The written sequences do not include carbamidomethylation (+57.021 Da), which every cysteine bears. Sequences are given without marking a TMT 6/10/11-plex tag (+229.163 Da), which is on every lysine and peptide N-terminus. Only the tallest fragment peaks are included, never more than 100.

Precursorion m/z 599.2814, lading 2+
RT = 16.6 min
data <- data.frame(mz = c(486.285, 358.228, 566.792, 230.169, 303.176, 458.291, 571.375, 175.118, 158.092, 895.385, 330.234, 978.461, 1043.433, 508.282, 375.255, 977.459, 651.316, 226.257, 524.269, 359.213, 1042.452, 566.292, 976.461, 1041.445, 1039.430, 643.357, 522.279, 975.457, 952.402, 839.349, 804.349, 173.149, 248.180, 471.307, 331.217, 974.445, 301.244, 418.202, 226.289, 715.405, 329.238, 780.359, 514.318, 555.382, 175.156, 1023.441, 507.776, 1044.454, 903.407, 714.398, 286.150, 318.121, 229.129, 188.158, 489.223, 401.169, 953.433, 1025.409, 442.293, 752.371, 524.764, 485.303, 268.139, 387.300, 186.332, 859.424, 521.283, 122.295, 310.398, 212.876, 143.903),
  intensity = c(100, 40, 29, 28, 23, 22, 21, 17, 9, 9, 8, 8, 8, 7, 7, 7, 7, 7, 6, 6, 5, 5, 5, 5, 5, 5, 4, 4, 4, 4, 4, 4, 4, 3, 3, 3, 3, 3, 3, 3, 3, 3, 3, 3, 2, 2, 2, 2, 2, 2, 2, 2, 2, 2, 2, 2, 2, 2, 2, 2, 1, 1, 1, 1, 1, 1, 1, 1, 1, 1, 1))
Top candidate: EYEEDGAR, 99%
Monoisotopic mass: 1196.5512 Da; Mass error: -2.5 ppm; Explained intensity: 25%; Protein: Alpha-centractin (ACTR1A, P61163); Protein positions: 362-369; Protein's organism: Homo sapiens; Residues whose order the peaks leave open: none
Fragment ions: 158.09 is y1-NH3 | 175.12 is y1 | 229.13 is y2-NH3 | 230.17 is whole tag | 286.15 is y3-NH3 | 303.18 is y3 | 331.22 is a1 | 359.21 is b1 | 418.20 is y4 | 522.28 is b2 | 651.32 is b3 | 780.36 is b4 | 839.35 is y7 | 895.39 is b5 | 952.40 is b6 | 1023.44 is b7

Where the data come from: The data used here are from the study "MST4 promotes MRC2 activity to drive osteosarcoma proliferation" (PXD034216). This one is from Homo sapiens. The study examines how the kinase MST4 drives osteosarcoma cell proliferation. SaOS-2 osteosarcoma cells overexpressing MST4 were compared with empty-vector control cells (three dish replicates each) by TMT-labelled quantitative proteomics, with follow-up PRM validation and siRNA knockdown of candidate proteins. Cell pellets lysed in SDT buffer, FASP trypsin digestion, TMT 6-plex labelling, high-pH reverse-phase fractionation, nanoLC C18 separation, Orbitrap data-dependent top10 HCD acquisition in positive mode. Recorded for this sample: strain: SaOS-2; material: osteosarcoma cells; tmt mix: MST4 overexpression and empty vector control, three replicates each. Protease: trypsin. Spectra were acquired by HCD fragmentation; the instrument was Orbitrap Fusion.